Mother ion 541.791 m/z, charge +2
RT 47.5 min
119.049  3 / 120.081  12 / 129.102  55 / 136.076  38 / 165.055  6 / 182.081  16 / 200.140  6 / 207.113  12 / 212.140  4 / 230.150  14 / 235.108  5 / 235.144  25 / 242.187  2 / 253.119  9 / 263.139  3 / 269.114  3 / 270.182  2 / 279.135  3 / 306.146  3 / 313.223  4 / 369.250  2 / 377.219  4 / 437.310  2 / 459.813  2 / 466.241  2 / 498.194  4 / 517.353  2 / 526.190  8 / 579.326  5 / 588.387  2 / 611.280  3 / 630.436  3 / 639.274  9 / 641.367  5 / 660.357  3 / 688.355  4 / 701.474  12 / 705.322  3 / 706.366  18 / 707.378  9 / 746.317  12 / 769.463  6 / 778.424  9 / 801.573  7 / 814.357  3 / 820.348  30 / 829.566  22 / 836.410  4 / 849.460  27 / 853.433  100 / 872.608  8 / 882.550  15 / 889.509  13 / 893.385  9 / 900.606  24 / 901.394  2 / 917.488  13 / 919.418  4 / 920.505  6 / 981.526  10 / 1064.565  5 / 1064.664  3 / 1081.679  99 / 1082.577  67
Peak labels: 706.366: y6; 853.433: y7; 981.526: y8; 230.150: b2; 377.219: b3; 917.488: b8; 836.410: y7-NH3; 212.140: b2-H2O; 1082.577: parent; 120.081: imm(F)
Match: TKFGNRNVF
Assignment confidence: confident
Also possible: none
Calculated mass: 1081.5669 Da | Matched intensity: 30% | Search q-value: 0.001 | Taxon: Homo sapiens | Residues the ladder does not order: G4-V8
Apparently also in the isolation window: AKLKKFIAY, charge 2, m/z 541.34; its peaks: 182.081: y1; 200.140: b2; 253.119: y2; 313.223: b3; 641.367: y5; 769.463: y6; 829.566: b7; 882.550: y7; 900.606: b8

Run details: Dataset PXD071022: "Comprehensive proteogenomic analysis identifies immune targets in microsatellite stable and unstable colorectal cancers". The biological material was derived from Homo sapiens. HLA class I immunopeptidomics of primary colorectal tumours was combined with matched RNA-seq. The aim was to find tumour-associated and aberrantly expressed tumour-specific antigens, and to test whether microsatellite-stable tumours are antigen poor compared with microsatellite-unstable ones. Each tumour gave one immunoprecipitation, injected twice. Recorded for this sample: material: primary tumor tissue (colon); clinical group: colorectal adenocarcinoma; extract: HLA class I peptides (W6/32 immunoprecipitation). Was there a digestion step? No, the peptides were measured without protease treatment. Note that the instrument was Orbitrap Ascend.